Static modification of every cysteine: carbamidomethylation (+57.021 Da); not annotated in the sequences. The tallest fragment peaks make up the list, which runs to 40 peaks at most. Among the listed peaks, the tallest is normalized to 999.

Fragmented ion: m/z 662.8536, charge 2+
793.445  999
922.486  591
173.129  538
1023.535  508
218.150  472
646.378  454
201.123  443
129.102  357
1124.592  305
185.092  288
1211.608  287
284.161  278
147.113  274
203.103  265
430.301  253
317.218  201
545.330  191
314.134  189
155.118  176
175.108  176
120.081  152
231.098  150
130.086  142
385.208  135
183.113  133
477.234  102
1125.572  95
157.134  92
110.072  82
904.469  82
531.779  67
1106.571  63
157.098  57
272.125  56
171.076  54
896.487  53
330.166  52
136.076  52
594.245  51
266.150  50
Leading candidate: LSTTEFTDLVAK
Estimated confidence: 99%
Modifications: none | Calculated mass: 1323.6922 Da | Bond coverage: 11 of 11 | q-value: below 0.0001 | Protein's organism: Nitrososphaera viennensis | Order not fixed by the main ion series: none
Matched peaks:
- immonium F, 120.081
- y1-H2O, 129.102
- y1-NH3, 130.086
- y1, 147.113
- a2, 173.129
- int TT-CO, 175.108
- b2-H2O, 183.113
- int TT-H2O, 185.092
- b2, 201.123
- int TT, 203.103
- y2, 218.150
- int TE, 231.098
- b3-H2O, 284.161
- y3, 317.218
- int TDL, 330.166
- b4-H2O, 385.208
- y4, 430.301
- int FTDL, 477.234
- y5, 545.330
- y6, 646.378
- y7, 793.445
- y8-H2O, 904.469
- y8, 922.486
- y9, 1023.535
- y10-H2O, 1106.571
- y10, 1124.592
- y11, 1211.608

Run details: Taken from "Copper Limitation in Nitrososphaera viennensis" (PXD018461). Origin (species): Nitrososphaera viennensis EN76. Sample conditions: strain: EN76; material: cells; treatment: copper limitation (TETA chelator); time: 13 days; extract: TRIzol protein extract. Digestion of the proteins employed trypsin. MS used: Q Exactive Plus. The peak lists were processed by MaxQuant, which moves fragments of known charge to their 1+ m/z.